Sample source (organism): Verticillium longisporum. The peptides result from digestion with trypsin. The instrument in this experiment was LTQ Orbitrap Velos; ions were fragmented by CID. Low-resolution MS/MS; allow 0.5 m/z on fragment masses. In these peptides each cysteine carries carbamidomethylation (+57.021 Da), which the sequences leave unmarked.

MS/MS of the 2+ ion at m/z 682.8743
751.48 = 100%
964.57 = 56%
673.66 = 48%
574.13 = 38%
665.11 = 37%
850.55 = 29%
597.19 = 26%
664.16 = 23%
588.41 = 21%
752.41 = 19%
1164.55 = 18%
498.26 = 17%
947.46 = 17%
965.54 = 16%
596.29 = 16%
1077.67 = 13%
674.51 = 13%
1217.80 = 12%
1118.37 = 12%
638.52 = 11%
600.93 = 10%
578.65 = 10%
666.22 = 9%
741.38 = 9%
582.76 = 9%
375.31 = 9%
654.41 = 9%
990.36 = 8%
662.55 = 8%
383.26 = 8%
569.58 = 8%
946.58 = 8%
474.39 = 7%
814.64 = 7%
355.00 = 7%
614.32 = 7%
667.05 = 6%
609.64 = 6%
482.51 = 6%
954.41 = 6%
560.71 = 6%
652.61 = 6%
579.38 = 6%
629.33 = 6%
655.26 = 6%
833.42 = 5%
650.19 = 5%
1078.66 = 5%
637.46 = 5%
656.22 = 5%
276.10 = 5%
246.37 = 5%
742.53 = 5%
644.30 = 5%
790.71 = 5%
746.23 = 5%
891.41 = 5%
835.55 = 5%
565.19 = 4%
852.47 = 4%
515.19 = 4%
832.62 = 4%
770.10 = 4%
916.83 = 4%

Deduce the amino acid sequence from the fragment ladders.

The neutral mass calculated from the precursor m/z 682.8743 and charge 2+ is 1363.734 Da.

y ladder, read from the C-terminal end, beginning with water plus a proton (19.018):
y2 276.10: +257.08 = possibly A + W, or C(+57.02) + P, or E + K/Q, or R + T
y3 375.31: +99.21 = V
y4 474.39: +99.08 = V
y5 588.41: +114.02 = N
y6 751.48: +163.07 = Y
y7 850.55: +99.07 = V
y8 964.57: +114.02 = N
y9 1077.67: +113.10 = L/I
y10 1164.55: +86.88 = S
Subtract the last y ion from the whole peptide (MH+): 200.19 = possibly A + E, or L/I + S, or T + V

b series (read from the N-terminus; start 1.007, a proton):
b? 614.32: +613.31 = a gap (residues unknown)
b? 891.41: +277.09 = possibly N + Y

Combined: [200.19]SLNVYNVV[257.08]. These steps give only the mass of each gap. Read L as L or I.

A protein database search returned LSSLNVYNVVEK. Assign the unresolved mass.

Gap 200.19 -> LS (200.116)
Gap 257.08 -> EK (257.138)
Total: 1363.735 Da calculated, 1363.734 Da from the precursor.

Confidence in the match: firm, 99%
Explained peaks:
276.10 y2 +EK
375.31 y3 +V
474.39 y4 +V
588.41 y5 +N
751.48 y6 +Y
850.55 y7 +V
964.57 y8 +N
1077.67 y9 +L
1164.55 y10 +S
614.32 b6
891.41 b8 +YN
832.62 y7-H2O
833.42 y7-NH3
946.58 y8-H2O
947.46 y8-NH3
574.13 y10-H2O^2+
383.26 b4-H2O
498.26 b5-NH3
673.66 parent-H2O^2+
752.41 y6 isotope
965.54 y8 isotope
1078.66 y9 isotope